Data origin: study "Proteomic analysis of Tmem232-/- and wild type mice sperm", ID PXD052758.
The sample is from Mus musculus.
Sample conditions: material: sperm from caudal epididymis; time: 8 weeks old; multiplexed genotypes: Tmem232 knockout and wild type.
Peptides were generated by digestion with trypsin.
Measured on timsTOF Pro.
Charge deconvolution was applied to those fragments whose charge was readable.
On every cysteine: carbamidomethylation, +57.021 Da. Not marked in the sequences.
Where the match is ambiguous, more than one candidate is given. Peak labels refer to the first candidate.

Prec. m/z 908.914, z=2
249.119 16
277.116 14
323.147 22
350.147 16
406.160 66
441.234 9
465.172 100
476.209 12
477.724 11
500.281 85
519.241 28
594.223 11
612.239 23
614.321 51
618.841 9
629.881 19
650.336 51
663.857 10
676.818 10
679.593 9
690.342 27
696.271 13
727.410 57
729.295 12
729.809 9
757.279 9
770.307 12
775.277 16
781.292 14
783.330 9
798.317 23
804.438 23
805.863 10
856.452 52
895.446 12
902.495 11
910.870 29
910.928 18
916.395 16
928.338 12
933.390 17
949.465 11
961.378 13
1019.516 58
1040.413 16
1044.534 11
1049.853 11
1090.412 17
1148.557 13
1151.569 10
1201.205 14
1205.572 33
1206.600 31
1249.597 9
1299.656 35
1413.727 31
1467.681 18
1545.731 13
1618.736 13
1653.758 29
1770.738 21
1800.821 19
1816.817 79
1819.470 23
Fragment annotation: y4 (500.281), y5 (614.321), y6 (727.410), y7 (856.452), y8 (1019.516), y9 (1148.557), y10 (1205.572), y11++ (676.818), y12 (1467.681), y13 (1653.758), b2 (350.147), b3 (465.172), b4 (612.239), b6 (798.317), b7 (961.378), b8 (1090.412), precursor (1816.817)
Putative IDs:
1) YWDFGEYELNPEVR, probability 99%
PTMs: none
Chemical formula: C85H113N19O26
Calculated mass: 1815.8104 Da
Protein match: Inactive ribonuclease-like protein 9 (Rnase9, P60154)
Organism: Mus musculus
Measured neutral mass: 1815.813 Da